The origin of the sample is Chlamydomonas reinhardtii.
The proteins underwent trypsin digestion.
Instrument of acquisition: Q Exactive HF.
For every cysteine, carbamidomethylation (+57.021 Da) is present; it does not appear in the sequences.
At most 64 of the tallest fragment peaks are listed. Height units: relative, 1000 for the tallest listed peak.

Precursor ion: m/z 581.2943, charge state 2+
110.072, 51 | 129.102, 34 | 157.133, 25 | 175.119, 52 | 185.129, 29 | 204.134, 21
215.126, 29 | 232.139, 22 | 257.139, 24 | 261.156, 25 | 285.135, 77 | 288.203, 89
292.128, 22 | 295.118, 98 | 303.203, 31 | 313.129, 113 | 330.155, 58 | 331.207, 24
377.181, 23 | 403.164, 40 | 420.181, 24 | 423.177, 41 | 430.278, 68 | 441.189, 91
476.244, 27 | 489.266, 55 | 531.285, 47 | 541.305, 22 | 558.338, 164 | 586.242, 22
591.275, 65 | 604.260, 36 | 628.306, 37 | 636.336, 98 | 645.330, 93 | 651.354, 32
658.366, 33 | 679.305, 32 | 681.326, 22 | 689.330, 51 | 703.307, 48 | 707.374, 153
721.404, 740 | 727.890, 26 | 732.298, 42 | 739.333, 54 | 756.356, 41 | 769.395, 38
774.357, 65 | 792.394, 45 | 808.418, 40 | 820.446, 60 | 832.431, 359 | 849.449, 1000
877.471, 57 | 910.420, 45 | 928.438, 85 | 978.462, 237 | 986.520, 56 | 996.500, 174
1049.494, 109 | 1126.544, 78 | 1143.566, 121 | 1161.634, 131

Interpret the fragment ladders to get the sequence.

From precursor m/z 581.2943 and charge 2+, the neutral mass comes to 1160.574 Da.

Here is the y series, read from the C-terminus and starting from water plus a proton (19.018):
y1 175.119: +156.101 = R
y2 232.139: +57.020 = G
y3 331.207: +99.068 = V
y4 430.278: +99.071 = V
y5 558.338: +128.060 = Q
y6 721.404: +163.066 = Y
y7 849.449: +128.045 = Q
y8 986.520: +137.071 = H
Delta (MH+ - last y): 175.06 = F with the terminal +27.99

b ladder (N-terminus first), start = proton (1.007):
b 313.129: +312.122 = a gap of unknown composition
b 441.189: +128.060 = Q
b 604.260: +163.071 = Y

matched_peptide = (+27.99)-FHQYQVVGR; calculated_mass = 1160.573 Da.

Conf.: 90%
Fragment matches:
849.449 y7
721.404 y6
832.431 y7-NH3
558.338 y5
313.129 b2
295.118 b2-H2O
441.189 b3
285.135 a2
430.278 y4
986.520 y8
175.119 y1
110.072 immonium H
732.298 b5
423.177 b3-H2O
604.260 b4
331.207 y3
232.139 y2
586.242 b4-H2O
541.305 y5-NH3
292.128 internal QY